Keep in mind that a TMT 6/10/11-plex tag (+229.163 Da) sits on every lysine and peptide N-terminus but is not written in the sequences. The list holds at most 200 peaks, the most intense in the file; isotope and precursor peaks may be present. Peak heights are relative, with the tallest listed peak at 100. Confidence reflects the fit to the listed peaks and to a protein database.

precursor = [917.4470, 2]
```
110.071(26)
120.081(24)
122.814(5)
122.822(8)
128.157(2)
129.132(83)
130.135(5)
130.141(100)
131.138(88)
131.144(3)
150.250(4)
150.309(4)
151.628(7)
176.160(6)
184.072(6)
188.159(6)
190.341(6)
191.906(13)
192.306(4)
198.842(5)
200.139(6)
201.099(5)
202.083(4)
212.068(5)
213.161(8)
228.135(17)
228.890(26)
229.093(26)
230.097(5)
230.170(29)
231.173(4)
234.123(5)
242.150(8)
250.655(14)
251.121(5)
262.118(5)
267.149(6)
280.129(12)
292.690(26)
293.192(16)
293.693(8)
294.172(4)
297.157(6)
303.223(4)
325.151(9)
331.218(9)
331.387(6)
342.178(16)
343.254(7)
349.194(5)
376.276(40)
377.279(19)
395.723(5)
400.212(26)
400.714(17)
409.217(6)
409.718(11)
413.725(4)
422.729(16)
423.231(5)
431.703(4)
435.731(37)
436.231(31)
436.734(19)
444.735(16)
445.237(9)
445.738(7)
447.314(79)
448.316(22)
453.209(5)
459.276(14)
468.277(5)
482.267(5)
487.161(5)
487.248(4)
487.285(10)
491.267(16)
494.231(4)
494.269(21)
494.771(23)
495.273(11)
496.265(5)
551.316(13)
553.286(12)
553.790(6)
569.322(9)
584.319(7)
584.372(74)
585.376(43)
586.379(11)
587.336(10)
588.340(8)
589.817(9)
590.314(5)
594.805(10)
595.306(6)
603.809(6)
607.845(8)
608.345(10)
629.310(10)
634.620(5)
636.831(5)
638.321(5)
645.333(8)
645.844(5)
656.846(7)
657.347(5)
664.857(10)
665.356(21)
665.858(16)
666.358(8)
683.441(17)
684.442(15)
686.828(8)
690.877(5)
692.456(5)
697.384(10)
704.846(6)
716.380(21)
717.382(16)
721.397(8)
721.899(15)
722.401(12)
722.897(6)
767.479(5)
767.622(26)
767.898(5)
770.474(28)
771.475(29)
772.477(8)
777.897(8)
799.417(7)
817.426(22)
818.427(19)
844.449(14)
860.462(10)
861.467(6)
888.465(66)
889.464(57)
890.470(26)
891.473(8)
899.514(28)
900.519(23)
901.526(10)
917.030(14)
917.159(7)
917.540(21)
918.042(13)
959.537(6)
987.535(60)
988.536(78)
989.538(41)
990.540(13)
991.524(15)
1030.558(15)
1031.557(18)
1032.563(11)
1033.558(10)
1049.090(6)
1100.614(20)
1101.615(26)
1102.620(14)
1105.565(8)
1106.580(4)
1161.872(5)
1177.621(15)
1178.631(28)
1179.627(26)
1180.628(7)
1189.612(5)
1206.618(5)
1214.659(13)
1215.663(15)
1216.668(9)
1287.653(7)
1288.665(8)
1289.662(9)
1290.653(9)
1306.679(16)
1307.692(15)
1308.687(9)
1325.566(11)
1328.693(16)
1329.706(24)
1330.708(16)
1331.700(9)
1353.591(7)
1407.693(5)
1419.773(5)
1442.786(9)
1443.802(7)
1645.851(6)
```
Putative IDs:
1) THTQFFNTSNFFN (confidence 80%)
Observed mass: 1832.879 Da
Peak labels: 280.13 is y(2), 331.22 is b(1), 468.28 is b(2), 569.32 is b(3), 697.38 is b(4), 844.45 is b(5), 991.52 is b(6), 496.27 is b(6)++, 1105.57 is b(7), 553.29 is b(7)++, 1206.62 is b(8), 603.81 is b(8)++, 1407.69 is b(10), 262.12 is y(2)-H2O, 551.32 is b(3)-H2O, 594.81 is b(8)-H2O++, 638.32 is b(9)-H2O++, 303.22 is a(1), 110.07 is imm H, 120.08 is imm F, 230.17 is cleaved tag, 129.13 is reporter, 130.14 is reporter, 130.14 is reporter, 131.14 is reporter, 131.14 is reporter, 231.17 is cleaved tag isotope, 553.79 is b(7)++ isotope, 595.31 is b(8)-H2O++ isotope

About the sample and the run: The specimen is from Lacticaseibacillus rhamnosus. The sample: strain: BS-Pro-8 (KCTC 15876BP); material: bacterial vesicles (extracellular vesicles and cell-derived vesicles, pooled); method: TMT 6-plex, nano-LC C18, Orbitrap Exploris 480; tmt channels: extracellular vesicles and cell-derived vesicles. Protein cleavage by trypsin. Peptides were fragmented with HCD.